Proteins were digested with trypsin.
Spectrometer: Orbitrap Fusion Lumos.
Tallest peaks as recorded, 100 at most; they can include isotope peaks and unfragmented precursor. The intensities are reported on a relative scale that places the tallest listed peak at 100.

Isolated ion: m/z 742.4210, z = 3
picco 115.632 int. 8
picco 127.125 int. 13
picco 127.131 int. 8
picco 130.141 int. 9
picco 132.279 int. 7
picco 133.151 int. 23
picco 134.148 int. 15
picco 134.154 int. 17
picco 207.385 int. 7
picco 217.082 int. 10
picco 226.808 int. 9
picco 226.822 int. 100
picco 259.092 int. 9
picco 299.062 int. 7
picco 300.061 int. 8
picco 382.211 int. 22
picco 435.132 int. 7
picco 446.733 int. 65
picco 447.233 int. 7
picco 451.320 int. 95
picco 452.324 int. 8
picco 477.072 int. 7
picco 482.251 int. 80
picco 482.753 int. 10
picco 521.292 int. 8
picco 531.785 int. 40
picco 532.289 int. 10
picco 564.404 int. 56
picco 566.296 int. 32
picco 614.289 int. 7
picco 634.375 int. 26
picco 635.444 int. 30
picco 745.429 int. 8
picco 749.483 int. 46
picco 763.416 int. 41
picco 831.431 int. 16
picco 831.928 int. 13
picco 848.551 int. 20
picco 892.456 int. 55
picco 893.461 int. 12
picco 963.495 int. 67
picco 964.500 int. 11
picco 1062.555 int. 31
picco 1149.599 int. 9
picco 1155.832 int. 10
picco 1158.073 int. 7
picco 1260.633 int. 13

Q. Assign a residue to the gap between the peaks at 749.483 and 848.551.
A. The residue mass of valine (V) is 99.068, which matches the gap of 99.068.

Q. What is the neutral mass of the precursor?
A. (m/z − 1.00728) × 3 = 2224.241 Da.

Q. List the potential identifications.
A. (tmtpro)-ESIEEAVSEVVNALK(tmtpro)
Est. probability: 0.99

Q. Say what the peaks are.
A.
mz,ion
127.125,reporter
127.131,reporter
130.141,reporter
133.151,reporter
134.148,reporter
134.154,reporter
217.082,int(SE)
259.092,int(EE)
451.320,y1
452.324,y1+i
521.292,b2
564.404,y2
634.375,b3
635.444,y3
749.483,y4
763.416,b4
848.551,y5
892.456,b5
893.461,b5+i
963.495,b6
964.500,b6+i
1062.555,b7
1149.599,b8
1260.633,b9-H2O